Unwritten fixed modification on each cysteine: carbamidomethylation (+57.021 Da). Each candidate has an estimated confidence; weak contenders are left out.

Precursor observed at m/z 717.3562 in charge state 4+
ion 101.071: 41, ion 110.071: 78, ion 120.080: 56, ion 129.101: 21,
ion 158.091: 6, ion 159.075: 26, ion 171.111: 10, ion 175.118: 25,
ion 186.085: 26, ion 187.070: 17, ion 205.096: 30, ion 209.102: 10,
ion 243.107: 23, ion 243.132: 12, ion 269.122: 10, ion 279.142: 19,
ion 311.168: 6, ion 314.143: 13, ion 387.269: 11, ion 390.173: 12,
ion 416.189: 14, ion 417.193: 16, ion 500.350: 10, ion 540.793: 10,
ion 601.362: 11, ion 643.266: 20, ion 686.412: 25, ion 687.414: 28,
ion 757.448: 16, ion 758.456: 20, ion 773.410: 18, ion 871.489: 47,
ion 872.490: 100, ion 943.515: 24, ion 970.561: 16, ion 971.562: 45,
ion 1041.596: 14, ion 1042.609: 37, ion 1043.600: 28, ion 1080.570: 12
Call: DAQTAVDHLREQVDAHHAVGDLEALR
Probability: 90%
Other possibilities: none found
Mods: none | Chemical formula: C120H192N40O42 | Monoisotopic mass: 2865.4118 Da | Explained intensity: 28% | Bonds covered: 6 of 25 | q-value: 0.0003 | Protein: DUF349 domain-containing protein (SCO1511, Q8CK26) | Neutral mass: 2865.396 Da | Residues the ladder does not order: D1-A2, Q3-H16, A18-V19, G20-D21, L22-L25
Interpreted peaks:
immonium Q: 101.07
immonium H: 110.07
y_1-NH3: 158.09
a_2: 159.08
y_1: 175.12
b_2: 187.07
y_10²⁺: 540.79
y_5: 601.36
y_7: 773.41
y_9: 943.52
y_10: 1080.57
Probably co-isolated: FGGQAVNAGEILVR, charge 2, m/z 715.89; its peaks: b_2 205.10, y_3 387.27, b_4 390.17, y_4 500.35, y_6 686.41, y_7 757.45, y_8 871.49, y_9 970.56, y_10 1041.60

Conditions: The biological material was derived from Streptomyces coelicolor A3(2). Experimental condition: strain: A3(2); material: 70S ribosome fraction; genotype: wild type; treatment: untreated. Digestion enzyme: trypsin. Mass spectrometer: Q Exactive. Fragmentation method: HCD.